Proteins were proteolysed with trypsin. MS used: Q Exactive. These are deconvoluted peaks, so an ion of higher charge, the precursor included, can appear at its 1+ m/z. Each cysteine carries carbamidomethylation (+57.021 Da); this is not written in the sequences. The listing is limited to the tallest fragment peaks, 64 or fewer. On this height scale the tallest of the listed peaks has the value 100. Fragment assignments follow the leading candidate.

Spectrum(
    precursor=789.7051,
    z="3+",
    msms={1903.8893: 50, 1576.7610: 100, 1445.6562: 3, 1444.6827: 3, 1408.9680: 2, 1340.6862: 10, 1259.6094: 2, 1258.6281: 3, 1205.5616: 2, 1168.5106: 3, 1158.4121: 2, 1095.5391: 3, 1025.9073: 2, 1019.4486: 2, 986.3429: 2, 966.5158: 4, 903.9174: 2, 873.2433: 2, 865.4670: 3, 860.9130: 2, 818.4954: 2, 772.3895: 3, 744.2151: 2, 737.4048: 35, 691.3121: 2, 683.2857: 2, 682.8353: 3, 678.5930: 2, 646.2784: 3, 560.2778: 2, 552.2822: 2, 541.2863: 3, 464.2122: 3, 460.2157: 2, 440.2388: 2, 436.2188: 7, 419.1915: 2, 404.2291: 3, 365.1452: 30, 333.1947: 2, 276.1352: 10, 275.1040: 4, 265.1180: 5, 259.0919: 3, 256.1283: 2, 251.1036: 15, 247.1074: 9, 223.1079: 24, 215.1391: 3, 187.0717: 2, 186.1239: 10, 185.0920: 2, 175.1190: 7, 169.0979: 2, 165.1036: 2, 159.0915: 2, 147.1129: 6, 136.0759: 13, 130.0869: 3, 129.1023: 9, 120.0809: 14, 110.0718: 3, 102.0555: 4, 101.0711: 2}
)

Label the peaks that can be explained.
{"imm(Q)": 101.0711, "imm(E)": 102.0555, "imm(H)": 110.0718, "imm(F)": 120.0809, "imm(Y)": 136.0759, "y1": 175.1190, "int PS": 185.0920, "int GE": 187.0717, "a2": 223.1079, "b2": 251.1036, "int PSA": 256.1283, "int AGF": 276.1352, "b3": 365.1452, "a4": 436.2188, "y3": 440.2388, "int PSAGF": 460.2157, "b4": 464.2122, "y4": 541.2863, "y6": 737.4048, "y7": 865.4670, "y16^2": 903.9174, "y8": 966.5158, "y9": 1095.5391, "y10": 1258.6281, "y12": 1444.6827, "y17": 1903.8893}

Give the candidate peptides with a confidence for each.
SYNVPSAGFGEYETQPVTQHR
Assignment confidence: 99%

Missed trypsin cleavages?
There are none.

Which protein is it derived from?
Kinesin, putative (Tb06.5F5.490, Q583P6), residues 358 to 378.

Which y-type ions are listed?
y1, y3, y4, y6, y7, y8, y9, y10, y12, y16 and y17.

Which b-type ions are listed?
b2, b3 and b4.